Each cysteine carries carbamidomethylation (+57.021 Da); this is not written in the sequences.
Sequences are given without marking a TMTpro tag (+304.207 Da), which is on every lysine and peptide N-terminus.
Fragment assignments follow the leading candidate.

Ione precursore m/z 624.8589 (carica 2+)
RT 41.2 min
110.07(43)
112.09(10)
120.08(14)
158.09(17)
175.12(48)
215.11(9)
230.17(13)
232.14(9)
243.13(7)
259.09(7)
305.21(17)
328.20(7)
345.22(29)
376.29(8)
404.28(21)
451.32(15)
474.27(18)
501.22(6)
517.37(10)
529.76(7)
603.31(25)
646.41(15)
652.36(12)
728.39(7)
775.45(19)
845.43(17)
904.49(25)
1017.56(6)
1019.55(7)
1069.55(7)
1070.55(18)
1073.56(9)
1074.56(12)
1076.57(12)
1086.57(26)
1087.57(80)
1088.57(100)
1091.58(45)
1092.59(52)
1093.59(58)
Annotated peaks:
175.12,y1
232.14,y2
345.22,y3
474.27,y4
603.31,y5
845.43,y7
404.28,b1
517.37,b2
646.41,b3
775.45,b4
904.49,b5
158.09,y1-NH3
215.11,y2-NH3
328.20,y3-NH3
376.29,a1
501.22,internal LEEE
112.09,imm(R-NH3)
305.21,tag ion
Best hit: VLEEELGR
ID confidence: confident
Precursor error: -1.1 ppm
Share of listed intensity explained: 36%
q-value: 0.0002
From protein: Atypical kinase COQ8B, mitochondrial (COQ8B, Q96D53)
Location: 194-201
Precursor neutral mass: 1247.703 Da

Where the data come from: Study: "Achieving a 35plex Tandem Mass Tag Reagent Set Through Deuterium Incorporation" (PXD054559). The material is from Homo sapiens. Sample details: material: cells. Digestion of the proteins employed trypsin. Fragmentation was carried out by HCD.